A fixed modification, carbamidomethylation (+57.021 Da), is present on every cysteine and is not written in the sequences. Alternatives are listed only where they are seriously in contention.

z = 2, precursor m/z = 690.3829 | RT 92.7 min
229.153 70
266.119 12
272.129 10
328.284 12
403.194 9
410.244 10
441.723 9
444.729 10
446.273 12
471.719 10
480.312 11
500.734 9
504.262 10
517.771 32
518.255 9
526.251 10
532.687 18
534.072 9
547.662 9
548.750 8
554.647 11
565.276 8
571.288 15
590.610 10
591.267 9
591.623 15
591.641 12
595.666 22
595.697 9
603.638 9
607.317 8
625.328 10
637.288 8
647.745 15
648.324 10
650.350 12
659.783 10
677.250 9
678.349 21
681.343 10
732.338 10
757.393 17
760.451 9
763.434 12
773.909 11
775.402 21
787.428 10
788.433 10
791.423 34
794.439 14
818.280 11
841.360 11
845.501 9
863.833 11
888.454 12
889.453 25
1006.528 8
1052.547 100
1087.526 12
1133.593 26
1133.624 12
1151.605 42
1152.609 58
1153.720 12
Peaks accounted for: y2 +PL 229.153 | b2 +QH 266.119 | b5 +LEG 565.276 | b6 +I 678.349 | b7 +L 791.423 | b9 +NF 1052.547 | b10 +V 1151.605 | b8-17 888.454 | b8-17(2+) 444.729 | b9-18(2+) 517.771 | b9-17(2+) 518.255 | b10-18 1133.624 | b10 M+1 1152.609
Call: QHLEGILNFVPL
Confidence in the match: 90%
Modified residues: none
Precursor error: -7.0 ppm
Intensity explained: 41%
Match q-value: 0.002
Measured neutral mass: 1378.751 Da

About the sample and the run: The sample derives from Bos taurus. Experimental condition: strain: Holstein (donor dams); material: pooled embryos; setting: developed in vivo; time: 8-12 cell stage. Proteins were subjected to digestion with trypsin. Instrument | timsTOF Pro.